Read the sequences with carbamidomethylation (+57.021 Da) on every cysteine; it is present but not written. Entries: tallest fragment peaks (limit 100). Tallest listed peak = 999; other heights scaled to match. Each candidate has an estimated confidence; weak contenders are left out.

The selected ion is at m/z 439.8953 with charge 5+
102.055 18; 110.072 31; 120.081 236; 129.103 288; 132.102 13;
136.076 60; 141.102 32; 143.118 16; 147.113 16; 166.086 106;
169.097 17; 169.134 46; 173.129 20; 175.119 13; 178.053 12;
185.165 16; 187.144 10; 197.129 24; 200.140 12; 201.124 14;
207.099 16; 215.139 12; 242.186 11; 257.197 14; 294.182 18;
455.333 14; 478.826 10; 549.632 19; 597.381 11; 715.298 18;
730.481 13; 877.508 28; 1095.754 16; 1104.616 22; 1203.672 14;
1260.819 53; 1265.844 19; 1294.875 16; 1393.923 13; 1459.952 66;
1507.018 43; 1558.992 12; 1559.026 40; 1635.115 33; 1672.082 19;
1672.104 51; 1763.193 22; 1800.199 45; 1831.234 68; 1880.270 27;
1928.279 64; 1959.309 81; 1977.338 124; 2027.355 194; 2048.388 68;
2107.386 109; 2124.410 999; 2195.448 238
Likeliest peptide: APVKKLVAKGGKKKKQVLKF - high, 99%
Calculated monoisotopic mass: 2194.4405 Da
Share of listed intensity explained: 66%
Bond coverage: 10 of 19
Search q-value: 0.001
Protein's organism: Mus musculus
Neutral mass: 2194.440 Da
Identified fragments: y1 = 166.086 | y2 = 294.182 | y11 = 1260.819 | y13 = 1459.952 | y13^2 = 730.481 | y14 = 1559.026 | y15 = 1672.104 | y16 = 1800.199 | y17 = 1928.279 | y18 = 2027.355 | y19 = 2124.410 | b2 = 169.097 | y19-NH3 = 2107.386 | a2 = 141.102 | precursor = 2195.448 | internal PV-CO = 169.134 | internal PV = 197.129 | internal AK = 200.140 | internal KL = 242.186 | internal KK = 257.197 | imm(F) = 120.081

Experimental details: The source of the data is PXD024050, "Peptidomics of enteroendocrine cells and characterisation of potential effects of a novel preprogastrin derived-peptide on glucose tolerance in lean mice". The sample material stems from Mus musculus. Enzyme field: none; sample not digested. The spectra were recorded on Q Exactive.